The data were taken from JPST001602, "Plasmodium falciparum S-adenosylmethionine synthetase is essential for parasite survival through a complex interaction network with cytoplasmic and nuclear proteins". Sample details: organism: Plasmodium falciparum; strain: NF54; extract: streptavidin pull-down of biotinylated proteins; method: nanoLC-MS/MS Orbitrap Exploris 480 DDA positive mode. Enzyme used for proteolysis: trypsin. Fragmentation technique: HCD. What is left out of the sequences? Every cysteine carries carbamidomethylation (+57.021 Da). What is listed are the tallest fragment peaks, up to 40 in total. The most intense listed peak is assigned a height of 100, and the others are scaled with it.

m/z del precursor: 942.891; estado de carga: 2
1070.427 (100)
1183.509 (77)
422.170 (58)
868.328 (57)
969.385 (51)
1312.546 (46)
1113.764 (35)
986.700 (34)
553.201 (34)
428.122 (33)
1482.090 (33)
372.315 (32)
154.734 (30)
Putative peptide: ETNNNELTTNSNMCDK (fairly high)
Elemental formula: C71H117N23O33S2; Monoisotopic mass: 1883.7626 Da; Intensity explained: 63%; Cleavages seen: 6 of 15; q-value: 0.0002; Neutral mass: 1883.767 Da; Residues the ladder does not order: E1-N5, N10-M13, C14-K16
Fragment annotation: 422.17 = y_3; 868.33 = y_7; 969.39 = y_8; 1070.43 = y_9; 1183.51 = y_10; 1312.55 = y_11